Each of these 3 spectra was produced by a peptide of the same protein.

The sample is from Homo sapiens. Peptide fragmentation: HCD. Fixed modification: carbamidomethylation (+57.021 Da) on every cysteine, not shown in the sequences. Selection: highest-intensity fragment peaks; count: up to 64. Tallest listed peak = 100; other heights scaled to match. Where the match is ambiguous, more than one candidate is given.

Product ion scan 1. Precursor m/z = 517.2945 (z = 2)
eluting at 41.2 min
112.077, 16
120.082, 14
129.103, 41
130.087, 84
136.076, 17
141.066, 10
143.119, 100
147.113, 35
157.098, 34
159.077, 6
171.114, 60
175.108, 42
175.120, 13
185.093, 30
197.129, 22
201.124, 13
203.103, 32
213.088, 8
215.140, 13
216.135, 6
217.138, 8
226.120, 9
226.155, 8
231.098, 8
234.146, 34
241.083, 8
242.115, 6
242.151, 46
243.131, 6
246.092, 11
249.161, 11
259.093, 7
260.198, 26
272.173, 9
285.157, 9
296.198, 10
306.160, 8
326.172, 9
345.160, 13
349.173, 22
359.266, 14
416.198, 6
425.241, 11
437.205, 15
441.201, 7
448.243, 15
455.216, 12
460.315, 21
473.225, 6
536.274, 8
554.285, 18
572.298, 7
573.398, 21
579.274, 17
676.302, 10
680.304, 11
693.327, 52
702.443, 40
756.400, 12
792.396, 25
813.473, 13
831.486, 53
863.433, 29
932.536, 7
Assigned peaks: {"147.113": "y1 +K", "260.198": "y2 +I", "359.266": "y3 +V", "460.315": "y4 +T", "573.398": "y5 +L", "702.443": "y6 +E", "831.486": "y7 +E", "932.536": "y8 +T", "203.103": "b2 +TT", "129.103": "y1-H2O", "130.087": "y1-NH3", "813.473": "y7-H2O", "185.093": "b2-H2O", "175.108": "a2", "473.225": "int(TEEL)"}
Ranked matches:
  TTEELTVIK - firm

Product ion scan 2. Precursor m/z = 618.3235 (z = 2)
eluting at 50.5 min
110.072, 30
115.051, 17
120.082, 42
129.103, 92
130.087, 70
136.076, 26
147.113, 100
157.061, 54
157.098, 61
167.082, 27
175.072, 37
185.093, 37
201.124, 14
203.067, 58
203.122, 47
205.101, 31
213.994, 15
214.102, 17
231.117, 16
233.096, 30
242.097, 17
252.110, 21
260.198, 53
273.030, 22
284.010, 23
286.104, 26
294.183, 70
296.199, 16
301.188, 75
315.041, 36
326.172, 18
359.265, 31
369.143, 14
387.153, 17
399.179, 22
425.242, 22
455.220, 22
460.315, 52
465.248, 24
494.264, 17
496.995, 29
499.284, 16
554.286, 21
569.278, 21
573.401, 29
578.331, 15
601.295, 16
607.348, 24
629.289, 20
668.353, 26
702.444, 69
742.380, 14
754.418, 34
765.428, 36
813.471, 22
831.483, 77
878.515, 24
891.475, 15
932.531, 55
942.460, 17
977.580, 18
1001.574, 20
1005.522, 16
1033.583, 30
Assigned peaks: {"147.113": "y1 +K", "260.198": "y2 +I", "359.265": "y3 +V", "460.315": "y4 +T", "573.401": "y5 +L", "702.444": "y6 +E", "831.483": "y7 +E", "932.531": "y8 +T", "1033.583": "y9 +T", "203.067": "b2 +SD", "129.103": "y1-H2O", "130.087": "y1-NH3", "813.471": "y7-H2O", "286.104": "b3-H2O", "387.153": "b4-H2O", "175.072": "a2"}
Ranked matches:
  SDTTEELTVIK - firm

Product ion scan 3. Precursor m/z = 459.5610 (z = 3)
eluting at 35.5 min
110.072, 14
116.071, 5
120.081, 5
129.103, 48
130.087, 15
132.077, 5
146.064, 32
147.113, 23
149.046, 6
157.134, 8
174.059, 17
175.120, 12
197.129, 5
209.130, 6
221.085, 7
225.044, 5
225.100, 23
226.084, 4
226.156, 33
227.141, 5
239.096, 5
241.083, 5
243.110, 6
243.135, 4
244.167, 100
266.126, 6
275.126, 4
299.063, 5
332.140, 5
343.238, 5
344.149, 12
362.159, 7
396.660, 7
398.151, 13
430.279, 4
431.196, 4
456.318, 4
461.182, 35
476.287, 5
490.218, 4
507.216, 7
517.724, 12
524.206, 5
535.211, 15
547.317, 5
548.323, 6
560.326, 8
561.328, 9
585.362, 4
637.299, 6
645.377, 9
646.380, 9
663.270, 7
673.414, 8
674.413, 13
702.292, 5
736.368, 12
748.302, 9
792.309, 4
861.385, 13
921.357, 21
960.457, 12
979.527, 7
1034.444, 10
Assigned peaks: {"147.113": "y1 +K", "244.167": "y2 +P", "343.238": "y3 +V", "456.318": "y4 +L", "585.362": "y5 +E", "979.527": "y8 +HQE", "174.059": "b1 +(ac)-M", "398.151": "b3 +SH", "535.211": "b4 +H", "663.270": "b5 +Q", "332.140": "b5++", "792.309": "b6 +E", "396.660": "b6++", "921.357": "b7 +E", "461.182": "b7++", "1034.444": "b8 +L", "517.724": "b8++", "129.103": "y1-H2O", "130.087": "y1-NH3", "226.156": "y2-H2O", "227.141": "y2-NH3", "146.064": "a1", "507.216": "a4", "197.129": "int(VP)", "225.100": "int(SH)", "243.135": "int(EL)", "266.126": "int(HQ)", "275.126": "int(HH)", "344.149": "int(SHH-H2O)", "362.159": "int(SHH)", "490.218": "int(SHHQ)", "110.072": "imm H"}
Ranked matches:
  (ac)-MSHHQEELVPK - firm

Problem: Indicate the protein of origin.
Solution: Solute carrier family 2, facilitated glucose transporter member 12 (SLC2A12, Q8TD20).

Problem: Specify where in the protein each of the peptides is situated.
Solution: SDTTEELTVIK (244-254), TTEELTVIK (246-254), MSHHQEELVPK (577-587).

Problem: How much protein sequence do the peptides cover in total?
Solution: 4% of the sequence (22 out of 617 residues).